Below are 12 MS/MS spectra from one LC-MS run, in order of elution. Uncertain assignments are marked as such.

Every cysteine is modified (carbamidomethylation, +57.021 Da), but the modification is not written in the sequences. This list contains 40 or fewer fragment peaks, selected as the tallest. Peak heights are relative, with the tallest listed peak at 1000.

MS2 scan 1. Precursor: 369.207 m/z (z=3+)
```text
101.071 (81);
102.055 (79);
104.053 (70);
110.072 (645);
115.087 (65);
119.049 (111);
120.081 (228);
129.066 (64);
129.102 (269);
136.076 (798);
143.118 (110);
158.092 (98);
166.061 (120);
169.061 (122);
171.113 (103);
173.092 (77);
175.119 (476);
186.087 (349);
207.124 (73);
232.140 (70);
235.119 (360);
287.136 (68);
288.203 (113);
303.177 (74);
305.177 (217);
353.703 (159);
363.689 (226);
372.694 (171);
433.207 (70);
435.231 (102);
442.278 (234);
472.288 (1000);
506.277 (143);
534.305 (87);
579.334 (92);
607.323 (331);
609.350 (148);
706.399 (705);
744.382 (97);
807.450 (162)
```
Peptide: LGQTVERFR, 80% / other, 20%
Measured neutral mass: 1104.599 Da
Identified fragments: 175.119 [y1], 607.323 [y4], 706.399 [y5], 353.703 [y5++], 807.450 [y6], 171.113 [b2], 158.092 [y1-NH3], 143.118 [a2], 287.136 [internal GQT], 101.071 [imm(Q)], 102.055 [imm(E)], 120.081 [imm(F)]

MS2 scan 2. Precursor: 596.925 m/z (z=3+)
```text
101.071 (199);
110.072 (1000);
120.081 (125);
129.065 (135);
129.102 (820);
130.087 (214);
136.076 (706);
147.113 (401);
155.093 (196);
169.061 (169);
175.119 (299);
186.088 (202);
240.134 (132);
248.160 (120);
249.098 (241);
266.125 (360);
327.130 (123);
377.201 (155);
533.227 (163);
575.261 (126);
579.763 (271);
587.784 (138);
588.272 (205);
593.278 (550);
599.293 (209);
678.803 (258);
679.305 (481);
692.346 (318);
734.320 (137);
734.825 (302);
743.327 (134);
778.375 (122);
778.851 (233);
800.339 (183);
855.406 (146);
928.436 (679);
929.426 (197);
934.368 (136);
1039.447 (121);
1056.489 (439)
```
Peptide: unassigned
Measured neutral mass: 1787.753 Da

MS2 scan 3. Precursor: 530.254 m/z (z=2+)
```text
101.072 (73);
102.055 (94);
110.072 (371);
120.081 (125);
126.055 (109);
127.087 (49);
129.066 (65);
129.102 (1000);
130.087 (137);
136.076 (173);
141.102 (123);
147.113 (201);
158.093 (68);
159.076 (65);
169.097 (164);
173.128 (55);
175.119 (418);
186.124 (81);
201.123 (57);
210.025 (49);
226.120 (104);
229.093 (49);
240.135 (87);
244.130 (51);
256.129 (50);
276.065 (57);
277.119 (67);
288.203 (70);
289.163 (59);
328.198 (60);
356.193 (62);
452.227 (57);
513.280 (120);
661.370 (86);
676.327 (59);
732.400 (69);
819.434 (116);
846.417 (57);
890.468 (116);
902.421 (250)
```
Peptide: KEGHQSSMR, 65% / other, 35%
Measured neutral mass: 1058.493 Da
Identified fragments: 175.119 [y1], 452.227 [b4], 158.093 [y1-NH3], 240.135 [b2-H2O], 101.072 [imm(Q)], 102.055 [imm(E)], 110.072 [imm(H)]

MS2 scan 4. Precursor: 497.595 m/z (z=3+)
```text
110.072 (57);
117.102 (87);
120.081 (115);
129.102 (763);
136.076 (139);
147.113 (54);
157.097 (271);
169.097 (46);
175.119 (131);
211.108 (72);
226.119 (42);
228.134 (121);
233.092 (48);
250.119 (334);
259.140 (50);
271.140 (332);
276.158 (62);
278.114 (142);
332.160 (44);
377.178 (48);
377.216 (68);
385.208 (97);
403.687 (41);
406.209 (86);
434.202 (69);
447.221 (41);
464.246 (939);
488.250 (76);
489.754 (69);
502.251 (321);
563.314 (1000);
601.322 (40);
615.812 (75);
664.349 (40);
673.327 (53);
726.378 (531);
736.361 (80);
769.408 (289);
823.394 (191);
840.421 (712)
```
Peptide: no reliable match
Measured neutral mass: 1489.763 Da

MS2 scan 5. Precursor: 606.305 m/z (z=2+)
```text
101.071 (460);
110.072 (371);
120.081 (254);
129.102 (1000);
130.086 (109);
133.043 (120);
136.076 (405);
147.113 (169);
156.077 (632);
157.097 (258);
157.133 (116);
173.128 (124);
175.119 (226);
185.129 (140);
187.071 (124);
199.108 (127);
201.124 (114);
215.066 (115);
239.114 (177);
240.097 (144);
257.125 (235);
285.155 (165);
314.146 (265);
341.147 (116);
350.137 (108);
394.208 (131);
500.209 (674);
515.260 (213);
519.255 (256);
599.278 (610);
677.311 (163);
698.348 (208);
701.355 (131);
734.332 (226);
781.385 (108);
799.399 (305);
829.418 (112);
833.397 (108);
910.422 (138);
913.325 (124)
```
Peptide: no confident match
Measured neutral mass: 1210.595 Da

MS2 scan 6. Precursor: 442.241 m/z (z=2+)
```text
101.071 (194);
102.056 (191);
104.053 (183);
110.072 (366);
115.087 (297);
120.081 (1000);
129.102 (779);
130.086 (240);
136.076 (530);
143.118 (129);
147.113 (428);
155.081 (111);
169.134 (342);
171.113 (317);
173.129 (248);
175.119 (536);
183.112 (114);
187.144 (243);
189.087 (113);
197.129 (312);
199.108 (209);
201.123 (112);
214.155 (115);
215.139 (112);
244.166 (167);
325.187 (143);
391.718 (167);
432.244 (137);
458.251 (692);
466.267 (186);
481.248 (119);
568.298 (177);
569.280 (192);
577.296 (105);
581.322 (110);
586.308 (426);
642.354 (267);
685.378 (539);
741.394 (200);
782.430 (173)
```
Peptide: AAFQYGVK, 60% / TPYPLHR, 5% / other, 35%
Measured neutral mass: 882.467 Da
Identified fragments, assuming the first: 147.113 [y1], 466.267 [y4], 741.394 [y6], 129.102 [y1-H2O], 130.086 [y1-NH3], 577.296 [y5-NH3], 115.087 [a2], 101.071 [imm(Q)], 120.081 [imm(F)], 136.076 [imm(Y)]

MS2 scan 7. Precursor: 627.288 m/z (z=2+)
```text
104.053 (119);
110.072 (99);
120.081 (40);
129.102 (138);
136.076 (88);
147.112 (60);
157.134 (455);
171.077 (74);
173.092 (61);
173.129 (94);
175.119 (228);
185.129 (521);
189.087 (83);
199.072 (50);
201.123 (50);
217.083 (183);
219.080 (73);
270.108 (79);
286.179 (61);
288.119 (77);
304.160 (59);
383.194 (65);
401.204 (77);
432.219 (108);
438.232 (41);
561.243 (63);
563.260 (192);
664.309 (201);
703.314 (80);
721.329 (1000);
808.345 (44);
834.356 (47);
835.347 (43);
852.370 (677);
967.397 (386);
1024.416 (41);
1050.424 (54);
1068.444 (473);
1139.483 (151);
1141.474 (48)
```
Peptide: no peptide assigned
Measured neutral mass: 1252.561 Da

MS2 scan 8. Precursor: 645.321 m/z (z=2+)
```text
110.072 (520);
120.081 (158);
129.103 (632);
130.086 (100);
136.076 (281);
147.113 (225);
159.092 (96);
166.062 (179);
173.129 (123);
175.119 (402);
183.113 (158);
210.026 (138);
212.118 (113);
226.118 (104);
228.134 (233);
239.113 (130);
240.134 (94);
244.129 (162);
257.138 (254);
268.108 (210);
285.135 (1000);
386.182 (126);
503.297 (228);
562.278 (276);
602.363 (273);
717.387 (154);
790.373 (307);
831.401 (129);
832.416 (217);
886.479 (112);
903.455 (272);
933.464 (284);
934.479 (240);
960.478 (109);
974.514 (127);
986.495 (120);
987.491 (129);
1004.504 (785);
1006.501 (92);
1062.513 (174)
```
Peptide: LNETDDVSLQR, 99%
Calculated monoisotopic mass: 1288.6259 Da | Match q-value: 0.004 | Measured neutral mass: 1288.627 Da
Identified fragments: 175.119 [y1], 503.297 [y4], 602.363 [y5], 717.387 [y6], 832.416 [y7], 933.464 [y8], 1062.513 [y9], 228.134 [b2]
Further peaks fit a co-eluting peptide: FHTITTSYYR, 2+, precursor 644.82. Ions: 285.135 [b2], 386.182 [b3], 790.373 [y6], 903.455 [y7], 1004.504 [y8]

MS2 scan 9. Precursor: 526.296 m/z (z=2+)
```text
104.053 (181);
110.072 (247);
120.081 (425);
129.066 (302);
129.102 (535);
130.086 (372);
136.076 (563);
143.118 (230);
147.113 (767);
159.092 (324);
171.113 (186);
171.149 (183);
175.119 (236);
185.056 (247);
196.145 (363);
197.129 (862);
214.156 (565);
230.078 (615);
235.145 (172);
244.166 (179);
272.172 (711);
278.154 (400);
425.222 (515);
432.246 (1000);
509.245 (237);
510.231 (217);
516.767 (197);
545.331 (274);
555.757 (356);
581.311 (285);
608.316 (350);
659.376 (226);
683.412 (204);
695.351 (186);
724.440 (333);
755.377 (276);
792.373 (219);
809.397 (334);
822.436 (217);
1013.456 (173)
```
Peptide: VNNPIEPIR, 35% / YSQKLPSTK, 15% / other, 50%
Measured neutral mass: 1050.577 Da
Identified fragments, assuming the first: 175.119 [y1], 724.440 [y6], 425.222 [b4]

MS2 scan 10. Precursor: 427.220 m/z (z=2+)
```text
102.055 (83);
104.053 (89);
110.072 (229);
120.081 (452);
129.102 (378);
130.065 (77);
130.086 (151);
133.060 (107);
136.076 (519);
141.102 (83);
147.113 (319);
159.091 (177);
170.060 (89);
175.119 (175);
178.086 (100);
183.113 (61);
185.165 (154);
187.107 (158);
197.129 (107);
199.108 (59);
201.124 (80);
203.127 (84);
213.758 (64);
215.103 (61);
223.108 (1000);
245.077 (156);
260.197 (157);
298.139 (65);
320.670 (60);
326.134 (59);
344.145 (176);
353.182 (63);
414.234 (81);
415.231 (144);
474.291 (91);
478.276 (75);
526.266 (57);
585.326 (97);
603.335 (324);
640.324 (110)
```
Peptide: SYEDVLK, 85% / other, 15%
Calculated monoisotopic mass: 852.4229 Da | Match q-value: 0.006 | Measured neutral mass: 852.425 Da
Identified fragments: 147.113 [y1], 260.197 [y2], 474.291 [y4], 603.335 [y5], 129.102 [y1-H2O], 130.086 [y1-NH3], 585.326 [y5-H2O], 223.108 [a2], 187.107 [internal DV-CO], 215.103 [internal DV], 245.077 [internal ED], 326.134 [internal EDV-H2O], 344.145 [internal EDV], 102.055 [imm(E)], 136.076 [imm(Y)]

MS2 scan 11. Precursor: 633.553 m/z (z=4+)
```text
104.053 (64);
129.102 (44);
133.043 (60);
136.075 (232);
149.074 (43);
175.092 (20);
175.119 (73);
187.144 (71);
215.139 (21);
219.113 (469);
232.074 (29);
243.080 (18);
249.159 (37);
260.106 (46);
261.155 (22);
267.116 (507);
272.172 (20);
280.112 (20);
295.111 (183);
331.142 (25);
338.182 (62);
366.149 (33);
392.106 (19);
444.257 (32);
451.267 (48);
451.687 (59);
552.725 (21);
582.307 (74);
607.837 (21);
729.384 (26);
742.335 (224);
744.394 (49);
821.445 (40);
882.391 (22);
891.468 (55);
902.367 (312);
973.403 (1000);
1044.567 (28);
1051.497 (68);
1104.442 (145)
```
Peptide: no confident match
Measured neutral mass: 2530.183 Da

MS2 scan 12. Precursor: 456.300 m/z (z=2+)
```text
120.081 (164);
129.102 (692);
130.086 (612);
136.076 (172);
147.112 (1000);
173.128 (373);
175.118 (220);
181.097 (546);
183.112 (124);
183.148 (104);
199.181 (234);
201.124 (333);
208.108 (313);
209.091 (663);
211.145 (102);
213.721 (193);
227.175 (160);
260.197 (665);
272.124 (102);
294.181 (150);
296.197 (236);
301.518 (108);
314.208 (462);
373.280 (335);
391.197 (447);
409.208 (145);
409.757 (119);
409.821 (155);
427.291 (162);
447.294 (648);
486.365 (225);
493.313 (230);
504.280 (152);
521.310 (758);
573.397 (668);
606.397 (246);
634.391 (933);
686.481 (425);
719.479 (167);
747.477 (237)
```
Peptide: none found
Measured neutral mass: 910.585 Da

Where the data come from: Sample species: Dreissena rostriformis bugensis. Recorded for this sample: material: digestive gland. The enzyme used for digestion was trypsin. Data were collected on Q Exactive HF-X.